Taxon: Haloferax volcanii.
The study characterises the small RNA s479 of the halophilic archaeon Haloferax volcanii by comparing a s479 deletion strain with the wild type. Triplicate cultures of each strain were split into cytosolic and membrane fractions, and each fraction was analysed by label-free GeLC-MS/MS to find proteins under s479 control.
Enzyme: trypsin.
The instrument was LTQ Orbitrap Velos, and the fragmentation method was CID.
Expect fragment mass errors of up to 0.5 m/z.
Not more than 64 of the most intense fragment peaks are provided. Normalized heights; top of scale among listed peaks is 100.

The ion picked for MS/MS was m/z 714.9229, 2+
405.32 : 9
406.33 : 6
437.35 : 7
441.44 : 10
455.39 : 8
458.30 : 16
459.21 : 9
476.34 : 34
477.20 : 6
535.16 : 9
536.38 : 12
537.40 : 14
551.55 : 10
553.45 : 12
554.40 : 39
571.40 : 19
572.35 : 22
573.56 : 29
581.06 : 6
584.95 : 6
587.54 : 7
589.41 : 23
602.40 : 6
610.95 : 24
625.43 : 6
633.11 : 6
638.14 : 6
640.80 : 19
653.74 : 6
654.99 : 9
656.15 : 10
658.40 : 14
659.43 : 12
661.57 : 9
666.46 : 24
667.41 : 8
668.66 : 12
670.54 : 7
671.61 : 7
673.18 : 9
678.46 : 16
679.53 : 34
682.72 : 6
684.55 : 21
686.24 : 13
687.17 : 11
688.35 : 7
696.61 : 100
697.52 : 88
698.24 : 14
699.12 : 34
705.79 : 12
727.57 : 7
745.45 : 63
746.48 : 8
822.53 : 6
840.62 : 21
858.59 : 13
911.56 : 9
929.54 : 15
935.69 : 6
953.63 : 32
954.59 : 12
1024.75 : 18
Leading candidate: TAITLALGVLATER - firm
Backbone bonds with an ion: 6 of 13
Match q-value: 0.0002
Protein: AAA family ATPase (FQA18_00705, A0A558GFI9)
Location: 16-29
Measured neutral mass: 1427.831 Da
Stretches of unproven order: T1-L5, G8-V9, T12-R14
Peak identities: 405.32 (y3); 476.34 (y4); 589.41 (y5); 745.45 (y7); 858.59 (y8); 929.54 (y9); 571.40 (b6); 684.55 (b7); 840.62 (b9); 953.63 (b10); 1024.75 (b11); 458.30 (y4-H2O); 670.54 (y6-H2O); 727.57 (y7-H2O); 911.56 (y9-H2O); 553.45 (b6-H2O); 666.46 (b7-H2O); 822.53 (b9-H2O); 935.69 (b10-H2O); 572.35 (y5-NH3 or y11²⁺); 477.20 (y4+i); 667.41 (b7-H2O+i); 746.48 (y7+i); 954.59 (b10+i)